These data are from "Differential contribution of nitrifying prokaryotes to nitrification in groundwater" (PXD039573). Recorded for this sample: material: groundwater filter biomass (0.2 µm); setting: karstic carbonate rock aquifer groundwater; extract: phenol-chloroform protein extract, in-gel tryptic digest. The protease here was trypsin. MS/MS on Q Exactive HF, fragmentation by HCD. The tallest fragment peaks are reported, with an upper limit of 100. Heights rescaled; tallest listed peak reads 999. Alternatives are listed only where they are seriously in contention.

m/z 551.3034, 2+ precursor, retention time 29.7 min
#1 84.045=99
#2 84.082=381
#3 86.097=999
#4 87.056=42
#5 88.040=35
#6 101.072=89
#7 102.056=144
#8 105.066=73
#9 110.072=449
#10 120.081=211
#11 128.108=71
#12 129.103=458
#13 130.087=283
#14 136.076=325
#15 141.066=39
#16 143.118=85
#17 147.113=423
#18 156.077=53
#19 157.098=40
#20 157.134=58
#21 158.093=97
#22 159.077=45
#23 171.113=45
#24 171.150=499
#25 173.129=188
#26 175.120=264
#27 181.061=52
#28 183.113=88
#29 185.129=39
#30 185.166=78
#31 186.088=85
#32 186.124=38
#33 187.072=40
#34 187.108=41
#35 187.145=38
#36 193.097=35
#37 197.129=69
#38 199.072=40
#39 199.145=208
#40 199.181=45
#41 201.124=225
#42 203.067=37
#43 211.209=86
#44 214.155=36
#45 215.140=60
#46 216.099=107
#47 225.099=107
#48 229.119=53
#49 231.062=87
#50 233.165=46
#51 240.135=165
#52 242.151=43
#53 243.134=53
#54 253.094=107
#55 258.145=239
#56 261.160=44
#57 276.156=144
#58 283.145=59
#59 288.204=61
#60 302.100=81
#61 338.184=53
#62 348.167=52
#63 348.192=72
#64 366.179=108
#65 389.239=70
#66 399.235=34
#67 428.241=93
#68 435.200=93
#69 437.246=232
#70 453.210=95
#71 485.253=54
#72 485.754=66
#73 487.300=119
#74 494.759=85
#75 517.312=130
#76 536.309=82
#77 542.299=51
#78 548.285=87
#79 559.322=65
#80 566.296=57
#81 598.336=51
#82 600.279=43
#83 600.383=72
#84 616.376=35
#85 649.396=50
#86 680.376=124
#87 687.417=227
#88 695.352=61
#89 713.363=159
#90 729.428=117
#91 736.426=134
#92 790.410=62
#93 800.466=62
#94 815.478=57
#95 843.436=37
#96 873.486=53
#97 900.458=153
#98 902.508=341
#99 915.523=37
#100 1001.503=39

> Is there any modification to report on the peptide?
No, none to report.

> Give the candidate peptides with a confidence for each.
LDHSIFIEK (0.99)

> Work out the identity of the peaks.
84.045 is imm(E-H2O), 84.082 is imm(K-NH3), 86.097 is imm(L/I), 88.040 is imm(D), 102.056 is imm(E), 110.072 is imm(H), 120.081 is imm(F), 129.103 is y1-H2O, 130.087 is y1-NH3, 147.113 is y1, 201.124 is a2, 229.119 is b2, 258.145 is y2-H2O, 276.156 is y2, 338.184 is a3, 348.167 is b3-H2O, 348.192 is int. SIF, 366.179 is b3, 389.239 is y3, 428.241 is y7-H2O++, 435.200 is b4-H2O, 437.246 is y7++, 453.210 is b4, 485.253 is int. HSIF, 485.754 is y8-H2O++, 494.759 is y8++, 536.309 is y4, 542.299 is precursor-H2O++, 548.285 is b5-H2O, 566.296 is b5, 649.396 is y5, 695.352 is b6-H2O, 713.363 is b6, 736.426 is y6, 873.486 is y7

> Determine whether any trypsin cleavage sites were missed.
Missed cleavages: none.

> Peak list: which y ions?
y1, y2, y3, y4, y5, y6, y7 and y8.

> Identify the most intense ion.
The peak at m/z 86.097 comes from imm(L/I), that is, the immonium ion of leucine or isoleucine.

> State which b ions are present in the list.
b2, b3, b4, b5 and b6.